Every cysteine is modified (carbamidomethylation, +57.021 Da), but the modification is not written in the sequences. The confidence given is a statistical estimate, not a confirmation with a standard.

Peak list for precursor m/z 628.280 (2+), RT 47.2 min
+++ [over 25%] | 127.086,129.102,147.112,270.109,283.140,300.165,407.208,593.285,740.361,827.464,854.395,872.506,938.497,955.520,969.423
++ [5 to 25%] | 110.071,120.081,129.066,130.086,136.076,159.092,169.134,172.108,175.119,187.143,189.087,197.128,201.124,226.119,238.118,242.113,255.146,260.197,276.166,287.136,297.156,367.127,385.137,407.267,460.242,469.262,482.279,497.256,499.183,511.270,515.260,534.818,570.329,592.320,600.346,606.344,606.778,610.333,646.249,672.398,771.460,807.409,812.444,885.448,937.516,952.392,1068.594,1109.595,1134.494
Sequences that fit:
* DK[+43.0058]DNFWMTR, highly likely, 85%
* [+43.0058]-DKDNFWMTR, less likely, 5%
The site of the modification is ambiguous.
Mods: carbamylation on K2
Elemental formula: C54H78N16O17S
Matched intensity: 33%
Bond coverage: 6 of 8
Protein match: Actin-related protein 2 (ACTR2, P61160)
Protein positions: 367-375
Neutral mass: 1254.545 Da
Residues whose order the peaks leave open: D1-K2, N4-F5
Explained peaks (top candidate):
| m/z | ion |
|---|---|
| 120.081 | immonium F |
| 159.092 | immonium W |
| 175.119 | y1 |
| 270.109 | b2-NH3 |
| 276.166 | y2 |
| 287.136 | b2 |
| 385.137 | b3-NH3 |
| 407.208 | y3 |
| 499.183 | b4-NH3 |
| 593.285 | y4 |
| 646.249 | b5-NH3 |
| 854.395 | y6 |
| 952.392 | y7-NH3 |
| 969.423 | y7 |

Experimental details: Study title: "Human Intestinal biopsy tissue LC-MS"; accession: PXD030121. The origin of the sample is Homo sapiens. Sample details: material: colon biopsy tissue; clinical group: severe ulcerative colitis; treatment: none (no infliximab history). The peptides result from digestion with trypsin. MS/MS on Orbitrap Exploris 480, fragmentation by HCD.